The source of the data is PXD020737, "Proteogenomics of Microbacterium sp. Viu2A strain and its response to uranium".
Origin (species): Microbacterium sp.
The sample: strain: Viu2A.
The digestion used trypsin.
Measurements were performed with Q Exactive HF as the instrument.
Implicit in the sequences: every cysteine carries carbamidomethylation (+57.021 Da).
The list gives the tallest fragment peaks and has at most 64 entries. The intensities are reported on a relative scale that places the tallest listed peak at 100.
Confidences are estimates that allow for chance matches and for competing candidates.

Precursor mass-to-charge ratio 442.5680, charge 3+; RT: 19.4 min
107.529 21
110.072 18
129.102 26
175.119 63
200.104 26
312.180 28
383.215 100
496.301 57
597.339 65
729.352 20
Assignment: GSVREEATLAHR
Match probability: 0.90
Formula: C54H92N20O19; Mass error: -2.0 ppm; Share of listed intensity explained: 83%; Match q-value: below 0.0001; Observed mass: 1324.682 Da; Order not fixed by the main ion series: G1-A7
Peak assignments: 110.072 H immonium; 175.119 y(1); 312.180 y(2); 383.215 y(3); 496.301 y(4); 597.339 y(5); 729.352 b(7)